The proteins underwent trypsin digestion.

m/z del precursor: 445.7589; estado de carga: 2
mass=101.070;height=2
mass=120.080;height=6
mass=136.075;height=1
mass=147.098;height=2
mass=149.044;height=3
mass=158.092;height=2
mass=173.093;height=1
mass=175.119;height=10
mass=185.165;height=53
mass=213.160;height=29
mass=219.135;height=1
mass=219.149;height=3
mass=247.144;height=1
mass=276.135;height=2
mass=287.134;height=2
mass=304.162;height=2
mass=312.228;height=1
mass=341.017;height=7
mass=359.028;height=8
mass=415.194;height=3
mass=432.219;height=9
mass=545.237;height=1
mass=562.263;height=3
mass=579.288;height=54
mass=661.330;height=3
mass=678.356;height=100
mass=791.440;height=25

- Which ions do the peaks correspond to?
  175.12 [y1]; 304.16 [y2]; 432.22 [y3]; 579.29 [y4]; 678.36 [y5]; 791.44 [y6]; 213.16 [b2]; 312.23 [b3]; 158.09 [y1-NH3]; 287.13 [y2-NH3]; 415.19 [y3-NH3]; 562.26 [y4-NH3]; 661.33 [y5-NH3]; 185.17 [a2]; 219.15 [int(VF-CO)]; 247.14 [int(VF)]; 276.14 [int(FQ)]; 101.07 [immonium Q]; 120.08 [immonium F]

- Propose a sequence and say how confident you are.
  VLVFQER (0.99)